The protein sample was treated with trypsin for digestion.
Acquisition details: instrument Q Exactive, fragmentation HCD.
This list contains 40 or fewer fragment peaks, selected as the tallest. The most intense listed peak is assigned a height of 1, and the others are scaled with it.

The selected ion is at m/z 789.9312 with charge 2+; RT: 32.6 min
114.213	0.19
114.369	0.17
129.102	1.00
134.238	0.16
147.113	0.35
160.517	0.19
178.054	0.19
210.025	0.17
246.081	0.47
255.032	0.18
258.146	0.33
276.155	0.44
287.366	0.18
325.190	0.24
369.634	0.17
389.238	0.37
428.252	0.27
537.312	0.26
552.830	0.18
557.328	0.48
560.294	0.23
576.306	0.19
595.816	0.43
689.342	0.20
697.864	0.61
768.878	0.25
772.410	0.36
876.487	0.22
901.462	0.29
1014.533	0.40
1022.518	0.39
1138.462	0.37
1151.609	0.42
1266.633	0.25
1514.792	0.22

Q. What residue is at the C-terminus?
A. K = lysine.

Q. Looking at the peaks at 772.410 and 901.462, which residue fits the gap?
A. Difference 129.052, in line with glutamate (E) (residue mass 129.043).

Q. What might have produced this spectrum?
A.
  AIKDHLETNPALEK, almost certain, 99%

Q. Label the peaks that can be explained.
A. 129.102 = y1-H2O; 147.113 = y1; 258.146 = y2-H2O; 276.155 = y2; 389.238 = y3; 428.252 = b4; 557.328 = y5; 560.294 = b10++; 576.306 = y10++; 595.816 = b11++; 697.864 = y12++; 772.410 = y7; 901.462 = y8; 1014.533 = y9; 1022.518 = b9; 1151.609 = y10; 1266.633 = y11